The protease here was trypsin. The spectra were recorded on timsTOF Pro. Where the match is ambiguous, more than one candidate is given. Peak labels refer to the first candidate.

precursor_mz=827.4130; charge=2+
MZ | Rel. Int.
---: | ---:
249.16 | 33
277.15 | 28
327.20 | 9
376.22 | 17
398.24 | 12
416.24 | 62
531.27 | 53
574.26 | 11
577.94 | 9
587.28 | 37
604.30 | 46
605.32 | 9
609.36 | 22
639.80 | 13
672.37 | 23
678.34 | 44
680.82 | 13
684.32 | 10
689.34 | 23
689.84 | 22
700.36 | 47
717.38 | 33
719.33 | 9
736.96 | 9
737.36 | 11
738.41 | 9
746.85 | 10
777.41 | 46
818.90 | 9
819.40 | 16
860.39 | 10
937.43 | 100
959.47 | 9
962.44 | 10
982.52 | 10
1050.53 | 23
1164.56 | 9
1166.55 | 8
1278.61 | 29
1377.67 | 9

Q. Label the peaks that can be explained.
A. 249.16 -> a2+, 277.15 -> b2+, 327.20 -> internal-LVN, 376.22 -> b3+, 398.24 -> y4-H2O+, 416.24 -> y4+, 531.27 -> y5+, 574.26 -> y10-NH3++, 587.28 -> b5-NH3+, 604.30 -> b5+, 639.80 -> y11++, 678.34 -> y6+, 680.82 -> y12-NH3++, 689.34 -> y12++, 700.36 -> b6-NH3+, 717.38 -> b6+, 737.36 -> y13-NH3++, 777.41 -> y7+, 818.90 -> precursor-NH3++, 819.40 -> precursor-NH3++ iso1, 860.39 -> b7-NH3+, 937.43 -> y8+, 959.47 -> b8-NH3+, 1050.53 -> y9+, 1164.56 -> y10+, 1278.61 -> y11+, 1377.67 -> y12+

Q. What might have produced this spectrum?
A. YLVNNIC(+57.02)VFDPTAK (confidence 99%)